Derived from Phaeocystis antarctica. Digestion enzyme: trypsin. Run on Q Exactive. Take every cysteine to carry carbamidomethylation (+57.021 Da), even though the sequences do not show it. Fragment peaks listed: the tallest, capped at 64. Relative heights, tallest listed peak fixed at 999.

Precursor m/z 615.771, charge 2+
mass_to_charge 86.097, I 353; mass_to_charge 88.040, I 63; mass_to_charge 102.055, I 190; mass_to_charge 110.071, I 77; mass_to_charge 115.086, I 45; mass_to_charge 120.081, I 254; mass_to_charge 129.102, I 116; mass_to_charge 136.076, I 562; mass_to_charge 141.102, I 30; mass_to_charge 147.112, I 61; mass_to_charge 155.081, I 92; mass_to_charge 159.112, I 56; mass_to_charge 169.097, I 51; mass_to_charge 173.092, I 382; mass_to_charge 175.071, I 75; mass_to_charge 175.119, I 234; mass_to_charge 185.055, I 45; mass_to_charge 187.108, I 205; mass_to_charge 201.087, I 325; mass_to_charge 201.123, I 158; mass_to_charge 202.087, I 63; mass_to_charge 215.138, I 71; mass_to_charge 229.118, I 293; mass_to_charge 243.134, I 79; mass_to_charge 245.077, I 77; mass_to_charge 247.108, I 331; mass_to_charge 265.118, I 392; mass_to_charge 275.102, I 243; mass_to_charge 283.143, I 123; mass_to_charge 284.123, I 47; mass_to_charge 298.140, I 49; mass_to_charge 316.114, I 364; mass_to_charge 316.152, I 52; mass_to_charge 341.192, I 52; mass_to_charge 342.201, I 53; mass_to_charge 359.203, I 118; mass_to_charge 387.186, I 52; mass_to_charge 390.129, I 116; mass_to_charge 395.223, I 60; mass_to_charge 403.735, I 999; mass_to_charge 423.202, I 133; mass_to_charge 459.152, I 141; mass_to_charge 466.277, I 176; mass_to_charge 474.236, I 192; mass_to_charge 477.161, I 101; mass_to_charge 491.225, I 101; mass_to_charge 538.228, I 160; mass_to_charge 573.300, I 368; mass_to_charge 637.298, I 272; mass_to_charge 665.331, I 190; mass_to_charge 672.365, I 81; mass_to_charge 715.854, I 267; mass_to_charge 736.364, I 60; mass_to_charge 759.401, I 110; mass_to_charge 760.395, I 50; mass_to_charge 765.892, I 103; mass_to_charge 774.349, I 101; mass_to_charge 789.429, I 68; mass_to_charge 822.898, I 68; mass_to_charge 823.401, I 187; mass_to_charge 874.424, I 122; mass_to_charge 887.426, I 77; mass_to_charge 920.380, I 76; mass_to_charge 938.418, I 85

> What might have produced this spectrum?
EYDSVVDTM[Oxidation]R
ID confidence: 99%

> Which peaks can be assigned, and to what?
- 136.076: immonium Y
- 265.118: a2
- 573.300: y5-CH4SO
- 637.298: y5
- 275.102: b2-H2O
- 175.119: y1
- 102.055: a1
- 823.401: y7
- 538.228: y4
- 423.202: y3
- 874.424: y8-CH4SO
- 359.203: y3-CH4SO
- 390.129: b3-H2O
- 759.401: y7-CH4SO
- 477.161: b4-H2O
- 938.418: y8
- 672.365: y6-CH4SO
- 88.040: immonium D
- 736.364: y6
- 316.152: internal VDT
- 298.140: internal VDT-H2O